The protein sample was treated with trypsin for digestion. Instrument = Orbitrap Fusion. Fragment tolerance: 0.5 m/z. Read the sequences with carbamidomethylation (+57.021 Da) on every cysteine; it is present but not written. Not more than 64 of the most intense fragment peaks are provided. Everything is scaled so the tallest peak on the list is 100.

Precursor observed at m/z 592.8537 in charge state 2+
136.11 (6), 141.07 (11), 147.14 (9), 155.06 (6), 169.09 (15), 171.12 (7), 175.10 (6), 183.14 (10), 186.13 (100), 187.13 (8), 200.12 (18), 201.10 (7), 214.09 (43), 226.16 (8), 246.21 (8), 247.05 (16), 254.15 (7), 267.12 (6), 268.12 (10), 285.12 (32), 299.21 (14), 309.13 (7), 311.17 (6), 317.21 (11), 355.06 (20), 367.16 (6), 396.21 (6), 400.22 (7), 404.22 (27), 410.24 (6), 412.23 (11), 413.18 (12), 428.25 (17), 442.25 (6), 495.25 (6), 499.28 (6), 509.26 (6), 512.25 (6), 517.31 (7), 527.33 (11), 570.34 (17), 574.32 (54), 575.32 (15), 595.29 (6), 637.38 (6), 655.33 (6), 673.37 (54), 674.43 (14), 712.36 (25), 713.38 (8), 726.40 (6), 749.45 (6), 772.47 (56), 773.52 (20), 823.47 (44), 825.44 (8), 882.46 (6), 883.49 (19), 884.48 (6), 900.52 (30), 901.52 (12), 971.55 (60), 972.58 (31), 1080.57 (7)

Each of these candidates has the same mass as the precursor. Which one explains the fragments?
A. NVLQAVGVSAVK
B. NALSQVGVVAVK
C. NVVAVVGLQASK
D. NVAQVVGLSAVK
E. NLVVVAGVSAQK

D. The b and y ion matches total 6 for A, 6 for B, 3 for C, 14 for D and 1 for E.

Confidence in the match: 0.99
Interpreted peaks: 147.14 is y1, 186.13 is a2, 214.09 is b2, 246.21 is y2, 267.12 is b3-H2O, 268.12 is b3-NH3, 285.12 is b3, 299.21 is y3-H2O, 317.21 is y3, 396.21 is b4-NH3, 404.22 is y4, 413.18 is b4, 495.25 is b5-NH3, 499.28 is y5-H2O, 512.25 is b5, 517.31 is y5, 574.32 is y6, 575.32 is y6+i, 655.33 is y7-H2O, 673.37 is y7, 674.43 is y7+i, 772.47 is y8, 773.52 is y8+i, 882.46 is y9-H2O, 883.49 is y9-NH3, 884.48 is y9-NH3+i, 900.52 is y9, 901.52 is y9+i, 971.55 is y10, 972.58 is y10+i